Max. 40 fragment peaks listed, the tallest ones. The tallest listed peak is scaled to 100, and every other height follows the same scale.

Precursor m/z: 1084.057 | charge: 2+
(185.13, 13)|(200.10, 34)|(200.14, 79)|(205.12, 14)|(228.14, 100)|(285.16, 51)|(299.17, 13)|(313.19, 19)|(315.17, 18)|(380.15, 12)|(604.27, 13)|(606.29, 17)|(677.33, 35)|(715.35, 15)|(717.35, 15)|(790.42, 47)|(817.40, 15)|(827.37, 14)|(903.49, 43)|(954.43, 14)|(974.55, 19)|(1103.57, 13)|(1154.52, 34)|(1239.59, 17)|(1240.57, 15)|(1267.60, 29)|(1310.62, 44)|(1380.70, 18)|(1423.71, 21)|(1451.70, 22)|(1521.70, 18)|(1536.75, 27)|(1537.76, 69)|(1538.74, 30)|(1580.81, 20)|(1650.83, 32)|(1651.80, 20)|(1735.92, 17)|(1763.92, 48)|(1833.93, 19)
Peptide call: NIGVSNFEPEHLEALLAQVS (80%)
Neutral mass: 2166.099 Da
Interpreted peaks: b2 228.14 | a2 200.14 | b14 1537.76 | b3 285.16 | b16 1763.92 | int. PEHLEA 677.33 | int. AQ 200.10 | b15 1650.83 | int. LAQ 313.19 | y3-H2O 315.17 | a16 1735.92 | b7-NH3 715.35 | b15-NH3²⁺ 817.40 | y2 205.12 | int. AL 185.13 | int. AQV 299.17 | b11-NH3²⁺ 604.27

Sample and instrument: Material from Staphylococcus aureus was analysed. The proteins were cleaved with trypsin. What were the spectra measured on? Orbitrap Fusion Lumos.